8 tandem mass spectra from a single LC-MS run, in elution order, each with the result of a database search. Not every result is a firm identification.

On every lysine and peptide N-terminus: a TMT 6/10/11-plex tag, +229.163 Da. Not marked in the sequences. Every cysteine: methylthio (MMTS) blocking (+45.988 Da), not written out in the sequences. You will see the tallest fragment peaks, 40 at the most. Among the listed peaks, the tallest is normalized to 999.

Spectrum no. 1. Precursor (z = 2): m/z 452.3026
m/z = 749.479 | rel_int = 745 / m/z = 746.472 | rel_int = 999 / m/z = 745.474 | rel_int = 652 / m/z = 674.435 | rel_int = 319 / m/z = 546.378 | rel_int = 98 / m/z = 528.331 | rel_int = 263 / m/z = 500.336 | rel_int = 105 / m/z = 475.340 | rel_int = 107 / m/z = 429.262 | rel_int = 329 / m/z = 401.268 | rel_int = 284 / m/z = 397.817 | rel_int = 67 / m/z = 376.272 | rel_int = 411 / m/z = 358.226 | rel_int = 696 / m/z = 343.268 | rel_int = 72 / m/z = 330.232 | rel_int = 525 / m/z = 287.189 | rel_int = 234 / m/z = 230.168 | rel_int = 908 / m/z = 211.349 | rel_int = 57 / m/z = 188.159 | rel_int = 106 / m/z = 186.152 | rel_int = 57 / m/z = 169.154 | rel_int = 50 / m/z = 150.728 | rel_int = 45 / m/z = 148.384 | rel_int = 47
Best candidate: no reliable match

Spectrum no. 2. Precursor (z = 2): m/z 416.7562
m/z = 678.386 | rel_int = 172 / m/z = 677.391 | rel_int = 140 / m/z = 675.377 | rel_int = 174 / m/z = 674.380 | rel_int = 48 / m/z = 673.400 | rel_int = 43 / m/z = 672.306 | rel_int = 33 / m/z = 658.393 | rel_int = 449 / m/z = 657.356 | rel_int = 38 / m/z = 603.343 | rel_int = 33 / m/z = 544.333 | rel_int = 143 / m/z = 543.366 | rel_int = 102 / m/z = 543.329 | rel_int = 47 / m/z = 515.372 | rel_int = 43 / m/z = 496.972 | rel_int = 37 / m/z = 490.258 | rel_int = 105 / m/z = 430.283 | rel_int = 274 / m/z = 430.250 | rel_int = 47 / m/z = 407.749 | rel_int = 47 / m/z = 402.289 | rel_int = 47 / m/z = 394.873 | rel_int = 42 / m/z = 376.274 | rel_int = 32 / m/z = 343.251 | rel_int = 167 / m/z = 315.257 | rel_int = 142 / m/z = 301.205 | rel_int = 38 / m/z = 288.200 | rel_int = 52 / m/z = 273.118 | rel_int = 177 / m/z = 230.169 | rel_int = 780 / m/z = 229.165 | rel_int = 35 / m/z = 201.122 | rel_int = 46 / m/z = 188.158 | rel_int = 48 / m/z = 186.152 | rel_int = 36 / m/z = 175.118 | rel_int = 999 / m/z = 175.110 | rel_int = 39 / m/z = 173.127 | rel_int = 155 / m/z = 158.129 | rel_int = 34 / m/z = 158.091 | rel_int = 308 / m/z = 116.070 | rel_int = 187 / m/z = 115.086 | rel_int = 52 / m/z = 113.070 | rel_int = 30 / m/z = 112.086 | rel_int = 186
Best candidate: no confident match

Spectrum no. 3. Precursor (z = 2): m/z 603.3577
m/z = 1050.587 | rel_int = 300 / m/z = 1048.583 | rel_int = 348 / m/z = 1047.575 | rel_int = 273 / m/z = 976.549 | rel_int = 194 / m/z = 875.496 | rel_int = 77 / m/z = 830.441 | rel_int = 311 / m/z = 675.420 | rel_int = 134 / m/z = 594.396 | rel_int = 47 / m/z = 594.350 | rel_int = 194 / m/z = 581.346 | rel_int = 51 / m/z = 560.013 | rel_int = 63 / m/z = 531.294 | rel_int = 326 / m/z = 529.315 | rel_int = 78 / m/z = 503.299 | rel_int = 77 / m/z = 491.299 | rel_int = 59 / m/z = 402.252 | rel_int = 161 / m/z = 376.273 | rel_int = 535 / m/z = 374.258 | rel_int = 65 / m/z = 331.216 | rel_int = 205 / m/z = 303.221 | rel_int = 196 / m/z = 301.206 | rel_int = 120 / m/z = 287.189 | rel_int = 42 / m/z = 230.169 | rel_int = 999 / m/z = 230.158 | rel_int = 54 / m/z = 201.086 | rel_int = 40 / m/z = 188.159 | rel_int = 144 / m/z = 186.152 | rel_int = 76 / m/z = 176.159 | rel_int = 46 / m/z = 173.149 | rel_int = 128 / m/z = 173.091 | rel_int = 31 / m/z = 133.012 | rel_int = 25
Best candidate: TAEALDK
Match confidence: 65%
Peak annotations:
m/z 230.169: intact tag
m/z 376.273: y1
m/z 531.294: b3
m/z 830.441: b6
m/z 331.216: b1
m/z 303.221: a1
m/z 594.350: parent-18(2+)
m/z 402.252: b2
m/z 675.420: y4
m/z 875.496: y6
m/z 503.299: a3
m/z 374.258: a2
m/z 491.299: y2
m/z 201.086: int(AE)
m/z 173.091: int(AE-28)

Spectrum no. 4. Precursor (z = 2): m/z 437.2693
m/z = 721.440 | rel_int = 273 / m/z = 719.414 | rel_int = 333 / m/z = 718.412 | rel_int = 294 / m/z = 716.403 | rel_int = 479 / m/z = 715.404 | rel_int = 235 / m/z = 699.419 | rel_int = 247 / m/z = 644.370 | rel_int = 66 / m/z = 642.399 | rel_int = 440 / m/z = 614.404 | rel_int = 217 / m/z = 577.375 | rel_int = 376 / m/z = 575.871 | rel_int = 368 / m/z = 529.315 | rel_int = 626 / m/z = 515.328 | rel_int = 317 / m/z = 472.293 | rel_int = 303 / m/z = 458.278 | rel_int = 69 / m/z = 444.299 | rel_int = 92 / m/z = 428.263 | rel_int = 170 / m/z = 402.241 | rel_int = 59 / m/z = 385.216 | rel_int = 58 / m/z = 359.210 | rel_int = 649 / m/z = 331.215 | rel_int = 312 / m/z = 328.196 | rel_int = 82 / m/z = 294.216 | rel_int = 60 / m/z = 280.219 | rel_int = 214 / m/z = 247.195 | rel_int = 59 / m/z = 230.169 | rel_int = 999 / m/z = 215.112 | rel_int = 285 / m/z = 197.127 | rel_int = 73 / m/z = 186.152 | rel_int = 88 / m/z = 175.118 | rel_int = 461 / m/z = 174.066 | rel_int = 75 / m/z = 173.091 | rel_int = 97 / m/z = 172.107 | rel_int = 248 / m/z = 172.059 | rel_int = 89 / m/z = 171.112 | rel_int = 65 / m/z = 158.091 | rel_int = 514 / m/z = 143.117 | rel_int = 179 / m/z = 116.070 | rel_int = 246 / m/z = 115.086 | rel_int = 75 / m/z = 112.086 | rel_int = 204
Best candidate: not identified

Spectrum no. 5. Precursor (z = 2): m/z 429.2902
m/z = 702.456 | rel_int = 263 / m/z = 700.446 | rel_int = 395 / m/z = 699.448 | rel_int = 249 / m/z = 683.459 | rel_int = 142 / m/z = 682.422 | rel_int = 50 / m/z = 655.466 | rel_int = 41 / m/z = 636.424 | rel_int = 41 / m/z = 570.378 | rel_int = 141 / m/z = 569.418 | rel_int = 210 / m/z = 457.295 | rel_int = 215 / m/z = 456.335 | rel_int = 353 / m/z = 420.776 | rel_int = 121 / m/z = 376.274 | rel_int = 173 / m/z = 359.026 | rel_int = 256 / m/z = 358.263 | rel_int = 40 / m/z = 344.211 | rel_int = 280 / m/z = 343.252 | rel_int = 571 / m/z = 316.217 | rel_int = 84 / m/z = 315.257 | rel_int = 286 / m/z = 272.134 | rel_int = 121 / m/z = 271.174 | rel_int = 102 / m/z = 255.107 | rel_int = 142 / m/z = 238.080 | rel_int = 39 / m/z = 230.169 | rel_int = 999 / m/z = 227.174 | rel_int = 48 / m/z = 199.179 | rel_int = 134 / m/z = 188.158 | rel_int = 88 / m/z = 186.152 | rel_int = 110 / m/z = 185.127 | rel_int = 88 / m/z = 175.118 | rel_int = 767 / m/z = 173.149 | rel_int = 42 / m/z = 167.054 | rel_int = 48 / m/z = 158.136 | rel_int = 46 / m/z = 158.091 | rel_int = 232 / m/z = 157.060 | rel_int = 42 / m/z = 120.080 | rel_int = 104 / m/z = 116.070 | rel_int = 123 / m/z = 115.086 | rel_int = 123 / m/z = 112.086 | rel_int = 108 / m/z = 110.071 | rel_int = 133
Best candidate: unidentified

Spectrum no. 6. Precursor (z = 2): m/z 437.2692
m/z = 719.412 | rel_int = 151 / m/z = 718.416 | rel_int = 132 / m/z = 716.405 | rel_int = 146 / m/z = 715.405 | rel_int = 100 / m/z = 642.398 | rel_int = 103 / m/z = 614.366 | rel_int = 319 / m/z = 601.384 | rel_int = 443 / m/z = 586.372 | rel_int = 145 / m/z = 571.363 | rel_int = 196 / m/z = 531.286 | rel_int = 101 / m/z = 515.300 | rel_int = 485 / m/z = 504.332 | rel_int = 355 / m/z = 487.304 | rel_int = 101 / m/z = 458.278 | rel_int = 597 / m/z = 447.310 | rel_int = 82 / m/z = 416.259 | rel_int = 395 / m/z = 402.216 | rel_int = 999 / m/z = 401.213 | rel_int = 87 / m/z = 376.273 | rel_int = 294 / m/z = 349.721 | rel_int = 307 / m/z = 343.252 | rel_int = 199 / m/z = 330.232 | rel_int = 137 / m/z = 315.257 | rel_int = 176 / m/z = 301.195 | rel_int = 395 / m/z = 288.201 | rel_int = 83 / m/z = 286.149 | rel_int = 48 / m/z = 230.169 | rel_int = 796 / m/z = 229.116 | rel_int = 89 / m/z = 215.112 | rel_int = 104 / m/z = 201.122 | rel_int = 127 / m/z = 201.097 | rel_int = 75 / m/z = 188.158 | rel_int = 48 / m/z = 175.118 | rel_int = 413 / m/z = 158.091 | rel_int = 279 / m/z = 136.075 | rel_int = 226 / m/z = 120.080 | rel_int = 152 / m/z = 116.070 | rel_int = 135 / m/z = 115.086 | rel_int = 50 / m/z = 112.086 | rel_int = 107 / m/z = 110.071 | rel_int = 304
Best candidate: unidentified

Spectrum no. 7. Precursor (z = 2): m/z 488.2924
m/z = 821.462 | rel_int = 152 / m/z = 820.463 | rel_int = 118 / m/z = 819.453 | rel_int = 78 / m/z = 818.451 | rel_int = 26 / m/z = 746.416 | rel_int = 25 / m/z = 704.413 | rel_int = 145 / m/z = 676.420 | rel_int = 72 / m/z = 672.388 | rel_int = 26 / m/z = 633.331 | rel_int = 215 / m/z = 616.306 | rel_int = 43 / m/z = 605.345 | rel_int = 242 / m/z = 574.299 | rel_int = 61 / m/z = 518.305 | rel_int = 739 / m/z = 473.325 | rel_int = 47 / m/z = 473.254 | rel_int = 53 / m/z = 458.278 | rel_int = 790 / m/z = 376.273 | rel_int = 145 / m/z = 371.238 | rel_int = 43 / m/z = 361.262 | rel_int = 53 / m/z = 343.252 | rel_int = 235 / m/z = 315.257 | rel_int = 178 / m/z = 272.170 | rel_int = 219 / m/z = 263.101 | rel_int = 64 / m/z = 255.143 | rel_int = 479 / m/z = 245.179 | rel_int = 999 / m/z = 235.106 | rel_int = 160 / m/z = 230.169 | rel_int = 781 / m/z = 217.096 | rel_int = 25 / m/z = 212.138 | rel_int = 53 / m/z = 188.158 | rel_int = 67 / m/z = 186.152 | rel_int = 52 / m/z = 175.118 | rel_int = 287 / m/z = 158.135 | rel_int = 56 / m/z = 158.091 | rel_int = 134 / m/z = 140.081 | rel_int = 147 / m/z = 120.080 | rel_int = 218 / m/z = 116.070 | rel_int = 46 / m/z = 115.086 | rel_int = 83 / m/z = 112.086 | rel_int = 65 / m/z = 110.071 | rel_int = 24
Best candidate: no confident match

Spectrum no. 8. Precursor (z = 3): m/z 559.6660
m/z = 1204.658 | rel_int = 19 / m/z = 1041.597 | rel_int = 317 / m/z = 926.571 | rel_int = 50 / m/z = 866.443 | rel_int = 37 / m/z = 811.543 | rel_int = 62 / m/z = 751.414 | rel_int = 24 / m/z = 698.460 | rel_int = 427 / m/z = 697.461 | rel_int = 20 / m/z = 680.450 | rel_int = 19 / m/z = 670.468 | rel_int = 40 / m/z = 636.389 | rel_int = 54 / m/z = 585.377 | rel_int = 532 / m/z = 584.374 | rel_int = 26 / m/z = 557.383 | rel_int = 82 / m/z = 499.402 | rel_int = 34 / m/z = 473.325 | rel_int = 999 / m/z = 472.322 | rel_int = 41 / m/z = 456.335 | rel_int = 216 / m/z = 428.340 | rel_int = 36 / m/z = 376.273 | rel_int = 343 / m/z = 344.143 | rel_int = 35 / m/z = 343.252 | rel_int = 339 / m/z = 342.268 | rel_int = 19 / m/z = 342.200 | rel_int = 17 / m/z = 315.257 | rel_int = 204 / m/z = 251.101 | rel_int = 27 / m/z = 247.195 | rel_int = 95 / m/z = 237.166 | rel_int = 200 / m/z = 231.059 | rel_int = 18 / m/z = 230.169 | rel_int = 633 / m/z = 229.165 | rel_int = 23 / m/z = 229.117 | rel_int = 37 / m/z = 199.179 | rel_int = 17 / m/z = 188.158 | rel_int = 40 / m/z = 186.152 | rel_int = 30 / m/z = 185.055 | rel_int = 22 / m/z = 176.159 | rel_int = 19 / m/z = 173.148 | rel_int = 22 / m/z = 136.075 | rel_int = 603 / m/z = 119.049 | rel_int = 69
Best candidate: no peptide assigned

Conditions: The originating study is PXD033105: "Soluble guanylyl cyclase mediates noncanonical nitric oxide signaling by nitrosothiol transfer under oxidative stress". Species in the dataset: Mus musculus and Rattus norvegicus. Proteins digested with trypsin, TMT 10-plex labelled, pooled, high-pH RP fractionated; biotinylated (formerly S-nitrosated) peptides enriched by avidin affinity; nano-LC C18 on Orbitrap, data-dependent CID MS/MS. Digestion enzyme: trypsin. What were the spectra measured on? Q Exactive HF.